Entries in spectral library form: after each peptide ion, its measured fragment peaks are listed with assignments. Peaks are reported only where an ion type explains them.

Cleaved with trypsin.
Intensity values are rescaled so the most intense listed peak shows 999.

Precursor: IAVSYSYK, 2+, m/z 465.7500
129.101	999	y(1)-H2O
136.076	352	imm(Y)
147.111	338	y(1)
157.132	658	a(2)
185.128	555	b(2)
258.147	58	int. AVS
310.180	286	y(2)
320.123	69	int. SYS-H2O
338.137	87	int. SYS
397.208	347	y(3)
560.272	227	y(4)
647.303	659	y(5)
728.359	66	y(6)-H2O
746.371	869	y(6)
799.403	66	y(7)-H2O
817.409	983	y(7)
P(correct): 0.99

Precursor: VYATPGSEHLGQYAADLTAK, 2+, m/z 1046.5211
129.102	733	y(1)-H2O
136.075	80	imm(Y)
147.113	97	y(1)
218.151	118	y(2)
235.140	202	a(2)
263.139	248	b(2)
319.197	121	y(3)
334.176	222	b(3)
371.154	30	int. PGSE
417.218	37	b(4)-H2O
435.226	78	b(4)
508.216	61	int. PGSEH
547.309	56	y(5)
618.349	55	y(6)
621.299	76	int. PGSEHL
689.386	67	y(7)
852.447	79	y(8)
871.424	40	y(17)-NH3++
942.432	70	b(9)
980.503	46	y(9)
1037.521	423	y(10)
1055.515	66	b(10)
1150.609	155	y(11)
1240.602	42	b(12)
1287.668	141	y(12)
1403.683	33	b(13)
1416.725	45	y(13)
1503.765	32	y(14)
1560.770	53	y(15)
1639.803	127	y(16)-H2O
1657.820	999	y(16)
1758.865	211	y(17)
1811.883	76	y(18)-H2O
1829.905	119	y(18)
1992.976	86	y(19)
P(correct): 0.99